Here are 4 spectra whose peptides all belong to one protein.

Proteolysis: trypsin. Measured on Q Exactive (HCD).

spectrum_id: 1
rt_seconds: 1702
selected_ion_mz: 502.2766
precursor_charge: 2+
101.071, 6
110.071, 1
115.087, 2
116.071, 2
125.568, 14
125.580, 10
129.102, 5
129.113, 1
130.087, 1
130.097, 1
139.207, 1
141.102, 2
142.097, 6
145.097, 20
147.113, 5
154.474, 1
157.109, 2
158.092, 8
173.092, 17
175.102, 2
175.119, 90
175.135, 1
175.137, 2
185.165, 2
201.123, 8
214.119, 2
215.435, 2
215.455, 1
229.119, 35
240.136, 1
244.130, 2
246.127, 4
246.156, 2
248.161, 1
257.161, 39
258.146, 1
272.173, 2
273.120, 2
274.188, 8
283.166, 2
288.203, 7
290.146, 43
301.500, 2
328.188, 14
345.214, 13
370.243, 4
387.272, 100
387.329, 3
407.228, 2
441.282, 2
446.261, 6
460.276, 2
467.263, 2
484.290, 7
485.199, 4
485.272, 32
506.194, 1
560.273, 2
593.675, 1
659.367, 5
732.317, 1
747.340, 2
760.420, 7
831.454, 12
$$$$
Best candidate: TAATNVTPTK
Assignment confidence: 99%
Next best: none found
Fragment ions: y1-H2O (129.102), y1-NH3 (130.087), a2 (145.097), y1 (147.113), b2 (173.092), b3 (244.130), y2 (248.161), y3-NH3 (328.188), y3 (345.214), y8-H2O++ (407.228), y4 (446.261), y6 (659.367), y7 (760.420), y8 (831.454)

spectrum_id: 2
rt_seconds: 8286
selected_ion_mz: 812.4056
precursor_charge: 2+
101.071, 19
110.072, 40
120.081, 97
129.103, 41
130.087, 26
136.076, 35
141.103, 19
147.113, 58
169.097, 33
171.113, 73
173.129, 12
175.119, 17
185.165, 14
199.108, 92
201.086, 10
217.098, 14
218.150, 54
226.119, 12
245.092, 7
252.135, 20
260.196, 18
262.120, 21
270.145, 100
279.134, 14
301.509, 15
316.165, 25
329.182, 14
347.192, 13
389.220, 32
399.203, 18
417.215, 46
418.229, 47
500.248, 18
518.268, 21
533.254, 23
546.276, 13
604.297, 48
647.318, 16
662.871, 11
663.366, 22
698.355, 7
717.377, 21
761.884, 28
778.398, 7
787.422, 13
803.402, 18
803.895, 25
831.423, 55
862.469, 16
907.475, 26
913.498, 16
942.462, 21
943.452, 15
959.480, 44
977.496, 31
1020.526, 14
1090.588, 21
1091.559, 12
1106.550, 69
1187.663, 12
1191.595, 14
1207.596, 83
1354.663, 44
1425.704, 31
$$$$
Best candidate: TPAFTFQNLADAEAK
Assignment confidence: 99%
Next best: none found
Fragment ions: imm. Q (101.071), imm. F (120.081), y1-H2O (129.103), y1-NH3 (130.087), internal PA-CO (141.103), y1 (147.113), internal PA (169.097), a2 (171.113), b2 (199.108), internal AE (201.086), y2 (218.150), b3-H2O (252.135), b3 (270.145), internal PAF (316.165), y3-H2O (329.182), y3 (347.192), a4 (389.220), b4-H2O (399.203), b4 (417.215), y4 (418.229), b5-H2O (500.248), b5 (518.268), y5 (533.254), y6 (604.297), b6-H2O (647.318), y7 (717.377), y14++ (761.884), prec-H2O++ (803.402), prec-NH3++ (803.895), y8 (831.423), y9-NH3 (942.462), y9 (959.480), b9 (1020.526), b10 (1091.559), y10 (1106.550), y11 (1207.596), y12 (1354.663), y13 (1425.704)

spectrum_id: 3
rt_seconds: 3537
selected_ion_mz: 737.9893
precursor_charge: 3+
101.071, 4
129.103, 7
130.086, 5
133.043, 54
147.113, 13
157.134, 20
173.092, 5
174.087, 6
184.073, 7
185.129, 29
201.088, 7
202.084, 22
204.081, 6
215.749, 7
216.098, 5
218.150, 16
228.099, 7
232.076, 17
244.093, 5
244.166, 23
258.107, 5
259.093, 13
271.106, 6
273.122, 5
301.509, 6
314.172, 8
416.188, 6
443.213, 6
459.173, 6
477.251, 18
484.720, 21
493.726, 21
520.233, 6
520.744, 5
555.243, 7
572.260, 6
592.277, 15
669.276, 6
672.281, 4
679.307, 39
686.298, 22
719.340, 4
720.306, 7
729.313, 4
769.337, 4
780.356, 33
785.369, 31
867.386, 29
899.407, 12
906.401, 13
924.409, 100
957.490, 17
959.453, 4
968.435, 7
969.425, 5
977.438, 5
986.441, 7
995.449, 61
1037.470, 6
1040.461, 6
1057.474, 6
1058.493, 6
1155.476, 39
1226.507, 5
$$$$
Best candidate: IAEEENVNSAC[+57.0215]AGSTSDC[+57.0215]VAK
Assignment confidence: 99%
Next best: none found
Fragment ions: y1-H2O (129.103), y1-NH3 (130.086), imm. C(cam) (133.043), y1 (147.113), a2 (157.134), internal AE-CO (173.092), internal NS-CO (174.087), internal NS-H2O (184.073), b2 (185.129), internal AE (201.088), internal NS (202.084), internal AC[+57.0215]-CO (204.081), internal AGS (216.098), y2 (218.150), internal AC[+57.0215] (232.076), internal EN (244.093), internal EE (259.093), internal NSA (273.122), b3 (314.172), b4 (443.213), internal AEEE (459.173), y4 (477.251), b5 (572.260), y5 (592.277), b6-NH3 (669.276), y6 (679.307), b6 (686.298), y7 (780.356), b7 (785.369), y8 (867.386), b8 (899.407), y9-H2O (906.401), y9 (924.409), b9-H2O (968.435), b9-NH3 (969.425), y10-H2O (977.438), b9 (986.441), y10 (995.449), b10-NH3 (1040.461), b10 (1057.474), y11 (1155.476), y12 (1226.507)

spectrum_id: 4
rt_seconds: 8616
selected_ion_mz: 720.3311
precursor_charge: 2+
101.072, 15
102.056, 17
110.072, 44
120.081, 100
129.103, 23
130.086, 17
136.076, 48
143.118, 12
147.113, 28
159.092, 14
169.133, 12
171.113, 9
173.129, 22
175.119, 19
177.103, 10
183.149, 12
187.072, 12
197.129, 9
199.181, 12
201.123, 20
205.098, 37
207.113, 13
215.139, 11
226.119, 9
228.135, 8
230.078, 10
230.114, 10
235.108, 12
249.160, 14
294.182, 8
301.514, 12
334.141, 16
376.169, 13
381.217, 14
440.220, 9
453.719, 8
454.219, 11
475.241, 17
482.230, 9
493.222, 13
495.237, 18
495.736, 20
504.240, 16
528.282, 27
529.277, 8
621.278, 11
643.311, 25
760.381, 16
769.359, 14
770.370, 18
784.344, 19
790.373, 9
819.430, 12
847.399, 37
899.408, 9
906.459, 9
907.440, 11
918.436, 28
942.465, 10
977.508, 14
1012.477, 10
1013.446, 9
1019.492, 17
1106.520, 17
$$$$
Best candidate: FGESTAGFN[+0.9840]FSFK
Assignment confidence: 98%
Next best: none found
Fragment ions: imm. E (102.056), imm. F (120.081), y1-H2O (129.103), y1-NH3 (130.086), y1 (147.113), a2 (177.103), b2 (205.098), internal TAG (230.114), y2 (294.182), b3 (334.141), y3 (381.217), y4 (528.282), y5 (643.311), y6 (790.373), y7 (847.399), y8 (918.436), y9 (1019.492), y10 (1106.520)

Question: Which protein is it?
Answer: E3 SUMO-protein ligase RanBP2 (LOC776067, A0A8V0YKW9, Gallus gallus).